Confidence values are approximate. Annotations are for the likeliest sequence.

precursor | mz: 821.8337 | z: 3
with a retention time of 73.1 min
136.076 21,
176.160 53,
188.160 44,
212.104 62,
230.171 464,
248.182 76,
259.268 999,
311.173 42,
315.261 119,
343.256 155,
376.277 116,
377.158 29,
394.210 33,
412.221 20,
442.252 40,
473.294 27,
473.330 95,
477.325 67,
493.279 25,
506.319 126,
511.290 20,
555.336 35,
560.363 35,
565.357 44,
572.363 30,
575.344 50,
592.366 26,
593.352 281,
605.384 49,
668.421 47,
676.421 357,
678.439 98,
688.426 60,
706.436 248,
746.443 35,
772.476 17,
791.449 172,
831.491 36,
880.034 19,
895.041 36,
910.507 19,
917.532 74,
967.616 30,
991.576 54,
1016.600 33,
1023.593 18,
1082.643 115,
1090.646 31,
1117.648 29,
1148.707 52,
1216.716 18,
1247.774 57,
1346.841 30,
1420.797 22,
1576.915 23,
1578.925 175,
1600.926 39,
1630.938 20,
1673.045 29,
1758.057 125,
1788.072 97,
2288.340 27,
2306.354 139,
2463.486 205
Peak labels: 376.277 is y(1), 477.325 is y(2), 605.384 is y(3), 676.421 is y(4), 791.449 is y(5), 1148.707 is y(6), 1247.774 is y(7), 1346.841 is y(8), 1758.057 is y(12), 343.256 is b(1), 506.319 is b(2), 593.352 is b(3), 706.436 is b(4), 917.532 is b(6), 1016.600 is b(7), 1117.648 is b(8), 1216.716 is b(9), 1673.045 is b(11), 1788.072 is b(12), 575.344 is b(3)-H2O, 688.426 is b(4)-H2O, 315.261 is a(1), 565.357 is a(3), 678.439 is a(4), 2463.486 is prec, 212.104 is int PN, 311.173 is int PNV, 412.221 is int SLPN, 473.294 is int K[TMT6plex]N[Deamidated], 511.290 is int PNVTV, 572.363 is int VK[TMT6plex]N[Deamidated], 136.076 is immonium Y, 230.171 is tag ion
Best hit: [TMT6plex]-LYSLPNVTVVK[TMT6plex]N[Deamidated]AQTK[TMT6plex]
ID confidence: very high, 99%
Elemental formula: C104[13C]12H194N23[15N]3O31
Theoretical neutral mass: 2462.4717 Da
Precursor mass error: +3.1 ppm
Explained intensity: 59%
Bonds covered: 14 of 15
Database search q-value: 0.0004
Organism: Bacillus subtilis
Observed mass: 2462.479 Da
Stretches of unproven order: P5-N6

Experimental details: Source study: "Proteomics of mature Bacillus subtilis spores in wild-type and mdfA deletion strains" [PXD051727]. Organism: Bacillus subtilis PY79. Recorded for this sample: strain: PY79; material: mature spores; extract: high pH reversed-phase peptide fraction; fraction: 7. Digestion: trypsin. Instrument = Orbitrap Fusion.